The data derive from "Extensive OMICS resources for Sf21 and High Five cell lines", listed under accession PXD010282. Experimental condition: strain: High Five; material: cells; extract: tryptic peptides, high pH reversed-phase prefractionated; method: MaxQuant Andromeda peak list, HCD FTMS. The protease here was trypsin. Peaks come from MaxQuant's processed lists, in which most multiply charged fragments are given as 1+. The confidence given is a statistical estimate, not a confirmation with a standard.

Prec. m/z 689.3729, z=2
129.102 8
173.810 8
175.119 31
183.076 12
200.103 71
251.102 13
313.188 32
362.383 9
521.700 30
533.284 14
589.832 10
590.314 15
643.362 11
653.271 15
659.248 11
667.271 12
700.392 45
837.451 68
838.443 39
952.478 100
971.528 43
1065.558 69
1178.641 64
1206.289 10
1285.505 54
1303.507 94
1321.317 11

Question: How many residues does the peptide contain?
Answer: 12 residues.

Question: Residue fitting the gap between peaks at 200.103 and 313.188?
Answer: The gap is 113.085, which matches leucine or isoleucine (L/I), residue mass 113.084.

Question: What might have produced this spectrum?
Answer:
* AQLLDHGALFHR | 0.99

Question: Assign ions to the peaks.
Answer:
175.119  y1
183.076  b2-NH3
200.103  b2
313.188  b3
533.284  y9++
589.832  y10++
643.362  y5
700.392  y6
837.451  y7
952.478  y8
1065.558  y9
1178.641  y10

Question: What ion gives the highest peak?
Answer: The peak at m/z 952.478 is y8: the last 8 residues (DHGALFHR), charge 1+.

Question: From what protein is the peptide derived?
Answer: Rab GTPase-binding effector protein 1 isoform X1 (LOC113502180, A0A7E5WFD3, Trichoplusia ni), residues 393 to 404.